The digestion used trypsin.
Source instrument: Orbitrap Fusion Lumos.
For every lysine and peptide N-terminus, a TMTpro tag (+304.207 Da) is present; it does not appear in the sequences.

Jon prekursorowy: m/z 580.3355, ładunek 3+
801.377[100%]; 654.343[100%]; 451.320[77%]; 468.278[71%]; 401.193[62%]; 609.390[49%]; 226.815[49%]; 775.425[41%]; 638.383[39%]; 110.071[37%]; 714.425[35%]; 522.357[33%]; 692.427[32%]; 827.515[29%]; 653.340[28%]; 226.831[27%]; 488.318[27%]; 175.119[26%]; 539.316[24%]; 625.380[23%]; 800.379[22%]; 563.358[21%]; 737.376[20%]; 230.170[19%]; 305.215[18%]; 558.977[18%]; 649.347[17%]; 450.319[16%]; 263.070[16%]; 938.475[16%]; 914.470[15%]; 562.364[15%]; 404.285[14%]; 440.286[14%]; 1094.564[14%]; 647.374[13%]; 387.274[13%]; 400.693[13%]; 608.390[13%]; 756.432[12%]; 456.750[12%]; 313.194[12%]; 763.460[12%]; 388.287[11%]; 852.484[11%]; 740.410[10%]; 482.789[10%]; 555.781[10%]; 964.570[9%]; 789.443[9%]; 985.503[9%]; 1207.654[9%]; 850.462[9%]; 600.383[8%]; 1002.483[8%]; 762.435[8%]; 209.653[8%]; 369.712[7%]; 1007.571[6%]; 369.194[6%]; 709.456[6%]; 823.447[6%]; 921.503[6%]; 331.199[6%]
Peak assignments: y1+ 175.119, y3+ 387.274, y5+ 600.383, y6+ 714.425, y7+ 827.515, y8+ 964.570, y8++ 482.789, b1+ 404.285, b4+ 647.374, b5+ 775.425, b6++ 456.750, b7-H2O+ 1007.571, Imm-H 110.071, intact tag 305.215
Peptide call: VEGGQHLNVNVLR
Assignment confidence: very high, 99%
Modified residues: only the fixed ones; Calculated monoisotopic mass: 1737.9811 Da; Matched intensity: 19%; Cleavages seen: 8 of 12; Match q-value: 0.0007; Precursor neutral mass: 1737.985 Da; Residues the ladder does not order: E2-G4, V9-N10, V11-L12
Another precursor seems to contribute: YADM(ox)LAM(ox)SAK, charge 3, m/z 580.98; its peaks: y1+ 451.320, y2+ 522.357, b2+ 539.316, y3+ 609.390, b3+ 654.343, b4+ 801.377, b5+ 914.470, b6+ 985.503